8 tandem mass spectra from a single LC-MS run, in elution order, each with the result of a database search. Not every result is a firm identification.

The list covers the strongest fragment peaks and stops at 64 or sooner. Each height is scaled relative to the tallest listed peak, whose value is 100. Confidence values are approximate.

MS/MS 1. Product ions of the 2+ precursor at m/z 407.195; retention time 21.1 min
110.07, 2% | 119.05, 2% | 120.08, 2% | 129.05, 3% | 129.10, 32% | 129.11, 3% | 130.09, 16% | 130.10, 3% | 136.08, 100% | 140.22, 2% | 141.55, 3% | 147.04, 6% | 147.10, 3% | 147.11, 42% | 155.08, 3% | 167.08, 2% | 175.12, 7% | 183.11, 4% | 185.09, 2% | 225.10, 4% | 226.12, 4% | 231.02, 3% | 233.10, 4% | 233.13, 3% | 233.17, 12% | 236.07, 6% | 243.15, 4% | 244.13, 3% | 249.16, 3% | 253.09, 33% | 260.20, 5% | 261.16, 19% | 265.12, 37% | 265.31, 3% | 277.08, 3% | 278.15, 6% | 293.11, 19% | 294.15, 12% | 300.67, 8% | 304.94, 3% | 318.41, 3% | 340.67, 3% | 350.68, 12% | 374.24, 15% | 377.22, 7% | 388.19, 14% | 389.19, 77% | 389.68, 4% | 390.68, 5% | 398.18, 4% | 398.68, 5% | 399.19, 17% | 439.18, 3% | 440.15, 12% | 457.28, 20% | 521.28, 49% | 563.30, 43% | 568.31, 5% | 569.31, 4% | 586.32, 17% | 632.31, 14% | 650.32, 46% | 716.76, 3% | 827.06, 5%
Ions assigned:
y(1)	147.11
y(2)	261.16
y(3)	374.24
y(4)	521.28
y(5)	650.32
b(2)	293.11
b(3)	440.15
y(1)-H2O	129.10
y(1)-NH3	130.09
y(2)-NH3	244.13
y(4)-CH4SO	457.28
y(5)-CH4SO	586.32
y(5)-H2O	632.31
a(2)	265.12
parent-NH3++	398.68
EM(ox) internal	277.08
immonium Y	136.08
Call: YEM(ox)INK
Confidence: 99%
Other possibilities: nothing close

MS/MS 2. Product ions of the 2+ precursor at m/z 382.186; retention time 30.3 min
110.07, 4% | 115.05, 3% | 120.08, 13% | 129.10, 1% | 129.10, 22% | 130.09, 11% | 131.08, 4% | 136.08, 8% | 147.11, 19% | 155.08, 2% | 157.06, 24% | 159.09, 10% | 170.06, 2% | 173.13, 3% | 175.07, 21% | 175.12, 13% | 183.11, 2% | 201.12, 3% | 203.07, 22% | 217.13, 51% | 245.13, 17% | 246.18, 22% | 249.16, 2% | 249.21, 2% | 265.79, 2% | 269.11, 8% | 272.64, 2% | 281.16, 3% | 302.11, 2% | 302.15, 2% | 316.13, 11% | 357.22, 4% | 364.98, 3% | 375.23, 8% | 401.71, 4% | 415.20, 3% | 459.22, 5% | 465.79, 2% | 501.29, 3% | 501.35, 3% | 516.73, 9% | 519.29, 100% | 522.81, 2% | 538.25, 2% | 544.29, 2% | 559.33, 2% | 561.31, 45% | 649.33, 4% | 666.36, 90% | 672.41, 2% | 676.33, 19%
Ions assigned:
y(1)	147.11
y(2)	246.18
y(3)	375.23
y(4)	561.31
y(4)++	281.16
y(5)	676.33
b(2)	203.07
y(1)-H2O	129.10
y(1)-NH3	130.09
y(3)-H2O	357.22
y(4)-NH3++	272.64
a(2)	175.07
WEV internal	415.20
immonium W	159.09
Call: SDWEVK
Confidence: 99%
Other possibilities: nothing close

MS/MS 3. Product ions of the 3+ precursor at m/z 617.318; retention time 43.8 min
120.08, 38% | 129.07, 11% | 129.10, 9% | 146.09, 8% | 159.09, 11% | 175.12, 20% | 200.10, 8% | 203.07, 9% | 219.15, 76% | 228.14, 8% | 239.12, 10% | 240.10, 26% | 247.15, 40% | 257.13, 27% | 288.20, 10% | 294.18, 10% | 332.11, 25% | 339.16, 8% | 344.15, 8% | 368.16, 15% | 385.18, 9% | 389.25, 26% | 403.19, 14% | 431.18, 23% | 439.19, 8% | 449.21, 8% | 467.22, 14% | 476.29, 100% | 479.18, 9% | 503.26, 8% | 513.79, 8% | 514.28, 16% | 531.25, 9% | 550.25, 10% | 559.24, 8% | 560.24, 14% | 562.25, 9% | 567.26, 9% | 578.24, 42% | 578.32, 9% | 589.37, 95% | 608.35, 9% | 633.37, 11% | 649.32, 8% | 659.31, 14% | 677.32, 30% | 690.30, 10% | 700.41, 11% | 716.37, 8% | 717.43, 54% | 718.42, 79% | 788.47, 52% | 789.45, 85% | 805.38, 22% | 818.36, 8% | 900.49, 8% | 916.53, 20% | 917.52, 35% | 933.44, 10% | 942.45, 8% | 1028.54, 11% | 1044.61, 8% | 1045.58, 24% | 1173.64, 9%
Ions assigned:
y(1)	175.12
y(2)	288.20
y(3)	389.25
y(4)	476.29
y(5)	589.37
y(6)	718.42
y(7)	789.45
y(8)	917.52
y(9)	1045.58
y(10)	1173.64
b(2)	247.15
b(4)	449.21
b(5)	578.24
b(6)	677.32
b(7)	805.38
b(8)	933.44
y(6)-H2O	700.41
y(8)-NH3	900.49
y(9)-NH3	1028.54
y(9)-H2O++	514.28
b(5)-H2O	560.24
b(6)-H2O	659.31
a(2)	219.15
a(5)	550.25
a(6)	649.32
QA internal	200.10
SD internal	203.07
VQ internal	228.14
QQ internal	257.13
SDE internal	332.11
DEV internal	344.15
QQQ internal	385.18
SDEV internal	431.18
FSDE internal	479.18
immonium F	120.08
Call: VFSDEVQQQAQ(deam)LSTIR
Confidence: 65%
Other possibilities: VFSDEVQQQ(deam)AQLSTIR (prob. 30%)

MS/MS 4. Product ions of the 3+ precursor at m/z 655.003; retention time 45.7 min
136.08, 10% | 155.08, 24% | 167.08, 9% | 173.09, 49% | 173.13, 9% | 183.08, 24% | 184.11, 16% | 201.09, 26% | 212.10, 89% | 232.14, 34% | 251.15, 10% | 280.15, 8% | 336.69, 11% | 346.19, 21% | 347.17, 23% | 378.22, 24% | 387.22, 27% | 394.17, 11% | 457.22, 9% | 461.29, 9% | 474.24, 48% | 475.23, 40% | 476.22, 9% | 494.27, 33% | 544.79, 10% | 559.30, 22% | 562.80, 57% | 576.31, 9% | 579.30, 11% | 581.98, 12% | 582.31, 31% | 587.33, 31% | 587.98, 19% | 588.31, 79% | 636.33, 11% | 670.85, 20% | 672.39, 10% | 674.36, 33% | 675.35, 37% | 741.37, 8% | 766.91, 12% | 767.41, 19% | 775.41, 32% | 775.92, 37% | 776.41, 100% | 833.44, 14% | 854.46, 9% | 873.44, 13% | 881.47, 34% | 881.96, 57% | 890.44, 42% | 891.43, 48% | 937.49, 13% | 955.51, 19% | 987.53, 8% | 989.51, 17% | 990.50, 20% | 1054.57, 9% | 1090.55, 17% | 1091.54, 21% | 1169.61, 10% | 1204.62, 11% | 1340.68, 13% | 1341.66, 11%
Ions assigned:
y(2)	232.14
y(3)	347.17
y(4)	475.23
y(5)	588.31
y(6)	675.35
y(8)	891.43
y(9)	990.50
y(10)	1091.54
y(11)	1204.62
y(12)	1341.66
y(14)++	776.41
y(15)++	833.44
y(16)++	881.96
b(2)	201.09
y(4)-H2O	457.22
y(14)-H2O++	767.41
y(16)-NH3++	873.44
b(2)-H2O	183.08
b(4)-H2O	394.17
b(7)-H2O	741.37
b(8)-H2O	854.46
b(9)-H2O	955.51
b(10)-H2O	1054.57
b(11)-H2O	1169.61
a(2)	173.09
PN-CO internal	184.11
PN internal	212.10
IH internal	251.15
PIHL internal	461.29
PNPIH internal	559.30
PNPIHL internal	672.39
Call: EAPNPIHLTVDTSLQN(deam)GR
Confidence: 80%
Other possibilities: EAPNPIHLTVDTSLQ(deam)NGR (prob. 10%)

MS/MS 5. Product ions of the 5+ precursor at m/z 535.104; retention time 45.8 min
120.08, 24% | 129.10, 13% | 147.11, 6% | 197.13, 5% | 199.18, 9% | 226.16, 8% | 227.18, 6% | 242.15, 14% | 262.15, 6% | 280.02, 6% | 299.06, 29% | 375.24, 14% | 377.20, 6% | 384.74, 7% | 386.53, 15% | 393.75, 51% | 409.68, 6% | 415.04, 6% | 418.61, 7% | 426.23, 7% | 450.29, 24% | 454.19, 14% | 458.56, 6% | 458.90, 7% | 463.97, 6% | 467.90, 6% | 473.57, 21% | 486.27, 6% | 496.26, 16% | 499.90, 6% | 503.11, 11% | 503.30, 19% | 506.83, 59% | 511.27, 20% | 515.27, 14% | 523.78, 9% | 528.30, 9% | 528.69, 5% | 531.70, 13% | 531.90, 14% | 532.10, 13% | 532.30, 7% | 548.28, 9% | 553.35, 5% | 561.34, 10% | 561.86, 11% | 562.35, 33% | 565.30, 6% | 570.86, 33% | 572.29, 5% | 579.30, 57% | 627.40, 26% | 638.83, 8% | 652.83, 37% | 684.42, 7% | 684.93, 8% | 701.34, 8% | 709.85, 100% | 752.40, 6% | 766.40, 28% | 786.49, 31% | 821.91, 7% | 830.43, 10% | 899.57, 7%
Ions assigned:
y(1)	147.11
y(5)	561.34
y(7)	786.49
y(7)++	393.75
y(8)	899.57
y(8)++	450.29
y(9)++	506.83
y(10)++	570.86
y(11)++	627.40
y(11)+++	418.61
y(12)++	684.42
b(8)++	515.27
b(9)++	579.30
b(9)+++	386.53
b(10)++	652.83
b(11)++	709.85
b(11)+++	473.57
b(12)++	766.40
b(12)+++	511.27
b(13)++	830.43
y(1)-H2O	129.10
y(7)-H2O++	384.74
y(10)-H2O++	561.86
y(10)-NH3++	562.35
b(11)-NH3++	701.34
b(13)-NH3++	821.91
parent-NH3^5	531.70
IL-CO internal	199.18
PK internal	226.16
IL internal	227.18
LQ internal	242.15
immonium F	120.08
parent-NH3^5 13C	531.90
parent-NH3^5 13C2	532.10
parent-NH3^5 13C3	532.30
y(12)++ 13C	684.93
Call: DKDRRNMLQFNLQILPKSAKQK
Confidence: 90%
Other possibilities: nothing close

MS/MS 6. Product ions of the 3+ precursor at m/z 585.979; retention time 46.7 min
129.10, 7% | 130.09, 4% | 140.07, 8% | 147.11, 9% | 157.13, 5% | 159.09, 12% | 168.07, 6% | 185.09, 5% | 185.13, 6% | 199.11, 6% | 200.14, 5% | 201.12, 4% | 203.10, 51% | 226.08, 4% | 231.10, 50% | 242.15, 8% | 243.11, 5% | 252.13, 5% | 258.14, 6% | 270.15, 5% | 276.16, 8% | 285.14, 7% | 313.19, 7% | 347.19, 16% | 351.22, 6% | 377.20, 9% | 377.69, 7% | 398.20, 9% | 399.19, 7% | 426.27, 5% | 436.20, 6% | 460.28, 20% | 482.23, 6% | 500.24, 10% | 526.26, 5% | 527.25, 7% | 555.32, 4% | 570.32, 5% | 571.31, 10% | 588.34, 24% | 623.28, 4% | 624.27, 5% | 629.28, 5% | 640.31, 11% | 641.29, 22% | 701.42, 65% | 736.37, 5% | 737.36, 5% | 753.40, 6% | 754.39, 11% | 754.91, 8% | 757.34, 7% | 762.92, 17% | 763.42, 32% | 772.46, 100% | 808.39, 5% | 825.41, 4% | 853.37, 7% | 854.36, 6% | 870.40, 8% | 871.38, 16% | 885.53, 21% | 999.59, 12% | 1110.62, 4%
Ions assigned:
y(1)	147.11
y(2)	276.16
y(3)	347.19
y(4)	460.28
y(5)	588.34
y(6)	701.42
y(6)++	351.22
y(7)	772.46
y(9)	999.59
y(14)++	763.42
b(2)	231.10
b(5)	500.24
b(6)	629.28
b(7)	757.34
b(8)	871.38
y(1)-H2O	129.10
y(1)-NH3	130.09
y(2)-H2O	258.14
y(5)-H2O	570.32
y(5)-NH3	571.31
y(10)-NH3	1110.62
y(14)-NH3++	754.91
b(5)-H2O	482.23
b(8)-H2O	853.37
b(8)-NH3	854.36
a(2)	203.10
LA-CO internal	157.13
LA internal	185.13
PT internal	199.11
LQ internal	242.15
QN internal	243.11
PTA-H2O internal	252.13
PTA internal	270.15
ALQ internal	313.19
EPTA internal	399.19
LALQ internal	426.27
PTAQ(deam)Q internal	527.25
PTAQ(deam)QN internal	641.29
Call: TEPTAQ(deam)QNLALQLAEK
Confidence: 95%
Other possibilities: TEPTAQQ(deam)NLALQLAEK (prob. 5%)

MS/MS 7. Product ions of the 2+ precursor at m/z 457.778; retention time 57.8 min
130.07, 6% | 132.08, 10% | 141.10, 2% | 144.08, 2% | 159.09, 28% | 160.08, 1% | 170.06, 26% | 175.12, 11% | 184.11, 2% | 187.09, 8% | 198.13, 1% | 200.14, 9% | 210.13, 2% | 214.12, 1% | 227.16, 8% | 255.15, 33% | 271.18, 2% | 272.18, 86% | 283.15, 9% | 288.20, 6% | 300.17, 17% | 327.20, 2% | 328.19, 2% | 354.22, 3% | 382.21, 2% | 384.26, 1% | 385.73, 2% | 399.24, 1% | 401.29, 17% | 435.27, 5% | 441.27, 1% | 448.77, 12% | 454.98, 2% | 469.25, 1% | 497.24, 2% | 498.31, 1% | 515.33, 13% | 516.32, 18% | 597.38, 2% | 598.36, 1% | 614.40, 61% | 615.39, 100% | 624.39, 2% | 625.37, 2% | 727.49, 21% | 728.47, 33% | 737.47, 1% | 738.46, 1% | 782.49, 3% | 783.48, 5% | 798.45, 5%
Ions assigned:
y(1)	175.12
y(2)	288.20
y(3)	401.29
y(4)	516.32
y(5)	615.39
y(6)	728.47
b(2)	300.17
b(3)	399.24
y(2)-NH3	271.18
y(3)-NH3	384.26
y(4)-H2O	498.31
y(5)-NH3	598.36
b(4)-NH3	497.24
a(2)	272.18
parent-H2O++	448.77
IVN(deam) internal	328.19
IVN(deam)L internal	441.27
immonium W	159.09
Call: WIVN(deam)LIR
Confidence: 99%
Other possibilities: nothing close

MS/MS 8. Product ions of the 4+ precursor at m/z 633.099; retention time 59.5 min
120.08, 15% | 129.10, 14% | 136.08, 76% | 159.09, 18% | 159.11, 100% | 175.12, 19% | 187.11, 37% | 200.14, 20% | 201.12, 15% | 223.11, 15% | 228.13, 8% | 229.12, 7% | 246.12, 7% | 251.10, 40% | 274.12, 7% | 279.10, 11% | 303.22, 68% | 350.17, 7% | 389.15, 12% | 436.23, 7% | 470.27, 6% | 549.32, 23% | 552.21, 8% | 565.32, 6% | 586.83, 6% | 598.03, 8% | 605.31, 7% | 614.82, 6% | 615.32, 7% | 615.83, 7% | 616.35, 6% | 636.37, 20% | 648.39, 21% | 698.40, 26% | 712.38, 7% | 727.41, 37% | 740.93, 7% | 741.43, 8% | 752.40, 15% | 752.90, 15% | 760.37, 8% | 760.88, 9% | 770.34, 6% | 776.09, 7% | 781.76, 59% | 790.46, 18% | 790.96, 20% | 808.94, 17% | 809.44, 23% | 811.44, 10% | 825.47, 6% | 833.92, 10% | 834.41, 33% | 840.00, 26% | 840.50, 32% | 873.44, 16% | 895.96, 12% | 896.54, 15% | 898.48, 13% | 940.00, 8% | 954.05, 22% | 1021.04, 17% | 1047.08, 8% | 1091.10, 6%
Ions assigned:
y(1)	175.12
y(2)	303.22
y(4)	565.32
y(5)	712.38
y(6)	825.47
y(9)++	549.32
y(12)++	740.93
y(13)++	790.46
y(14)++	840.00
y(15)++	896.54
y(15)+++	598.03
y(16)++	954.05
y(16)+++	636.37
y(17)+++	698.40
y(18)+++	727.41
y(19)+++	781.76
b(2)	187.11
b(3)	350.17
a(2)	159.11
VQ-CO internal	200.14
DI-CO internal	201.12
YS-CO internal	223.11
VQ internal	228.13
DI internal	229.12
SW-CO internal	246.12
YS internal	251.10
SW internal	274.12
SWD internal	389.15
YSWD internal	552.21
immonium F	120.08
immonium Y	136.08
immonium W	159.09
y(12)++ 13C	741.43
y(13)++ 13C	790.96
y(14)++ 13C	840.50
Call: SVYSWDIVVQRVGSKLFFDKR
Confidence: 99%
Other possibilities: nothing close

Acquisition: Sample from Homo sapiens. Protein cleavage by trypsin. Fragmented using HCD.